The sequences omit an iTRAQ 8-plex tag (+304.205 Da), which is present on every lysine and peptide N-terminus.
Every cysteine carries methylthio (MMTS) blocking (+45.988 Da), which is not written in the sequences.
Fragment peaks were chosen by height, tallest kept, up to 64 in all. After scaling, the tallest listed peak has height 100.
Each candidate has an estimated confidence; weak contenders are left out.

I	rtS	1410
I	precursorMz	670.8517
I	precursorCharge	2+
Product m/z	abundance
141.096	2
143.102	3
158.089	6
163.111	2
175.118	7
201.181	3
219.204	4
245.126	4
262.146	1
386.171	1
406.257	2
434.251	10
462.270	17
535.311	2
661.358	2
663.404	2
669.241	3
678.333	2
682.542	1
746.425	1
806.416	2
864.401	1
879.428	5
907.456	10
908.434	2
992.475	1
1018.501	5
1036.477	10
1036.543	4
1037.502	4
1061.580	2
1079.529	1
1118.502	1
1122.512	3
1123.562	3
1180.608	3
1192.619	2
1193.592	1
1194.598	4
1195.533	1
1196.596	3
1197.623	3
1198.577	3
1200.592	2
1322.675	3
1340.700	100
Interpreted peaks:
175.118,y(1)
262.146,y(2)
462.270,y(4)
678.333,y(6)
806.416,y(7)
907.456,y(8)
434.251,b(1)
535.311,b(2)
879.428,b(5)
245.126,y(2)-NH3
406.257,a(1)
1340.700,precursor
Putative peptide: ETQTDSISR
Chance of being right: 0.99
Mass error: +0.2 ppm; Intensity explained: 64%; Bonds covered: 6 of 8; From protein: Protein phosphatase 1 regulatory subunit 12A (PPP1R12A, O14974); Observed mass: 1339.689 Da

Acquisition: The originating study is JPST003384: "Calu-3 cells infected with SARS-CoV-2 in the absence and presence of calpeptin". The sample originates from Homo sapiens. Recorded for this sample: strain: Calu-3; material: cells. The proteins underwent trypsin digestion. The mass spectrometer was TripleTOF 5600.